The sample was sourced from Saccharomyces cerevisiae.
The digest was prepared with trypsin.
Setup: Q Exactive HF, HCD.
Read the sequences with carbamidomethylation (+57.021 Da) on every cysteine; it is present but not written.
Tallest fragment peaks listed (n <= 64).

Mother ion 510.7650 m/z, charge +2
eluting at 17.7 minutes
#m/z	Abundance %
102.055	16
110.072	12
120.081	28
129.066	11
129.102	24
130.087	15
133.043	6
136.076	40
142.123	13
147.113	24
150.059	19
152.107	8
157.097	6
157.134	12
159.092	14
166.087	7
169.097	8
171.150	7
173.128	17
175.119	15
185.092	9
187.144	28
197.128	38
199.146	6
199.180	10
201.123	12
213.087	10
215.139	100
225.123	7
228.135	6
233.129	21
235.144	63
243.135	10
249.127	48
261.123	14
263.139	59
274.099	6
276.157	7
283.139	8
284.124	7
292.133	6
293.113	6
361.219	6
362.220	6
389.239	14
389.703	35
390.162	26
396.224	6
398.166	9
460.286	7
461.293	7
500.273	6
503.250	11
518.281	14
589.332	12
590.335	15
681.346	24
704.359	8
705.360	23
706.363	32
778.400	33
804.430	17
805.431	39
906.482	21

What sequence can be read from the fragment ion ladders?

The uncharged mass of the precursor at m/z 510.7650 (2+) is 1019.515 Da.

y ladder, read from the C-terminal end, beginning with water plus a proton (19.018):
y1 147.113: +128.095 = K
y2 276.157: +129.044 = E
y3 389.239: +113.082 = L/I
y4 518.281: +129.042 = E
y5 681.346: +163.065 = Y
y6 778.400: +97.054 = P
Remaining mass between the last y ion and MH+: 242.12 = a mass that would fit E + L/I, or K + N

Stepping through the b ions from the N-terminus, beginning from a proton (1.007):
b2 243.135: +242.128 = a mass that would fit E + L/I, or K + N
b4 503.250: +260.115 = a mass that would fit L/I + M(+15.99), or P + Y

What the steps support is <242.128>PYELEK; they leave the rest open. Read L as L or I.

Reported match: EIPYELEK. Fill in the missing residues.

EI weighs 242.127, for the gap of 242.128.
Total: 1019.518 Da calculated, 1019.515 Da from the precursor.

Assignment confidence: very strong
Annotation: [(102.055, "a1"), (129.102, "y1-H2O"), (130.087, "y1-NH3"), (136.076, "imm(Y)"), (147.113, "y1"), (215.139, "a2"), (225.123, "b2-H2O"), (243.135, "b2"), (276.157, "y2"), (389.239, "y3"), (389.703, "y6^2+"), (500.273, "y4-H2O"), (503.250, "b4"), (518.281, "y4"), (681.346, "y5"), (778.400, "y6")]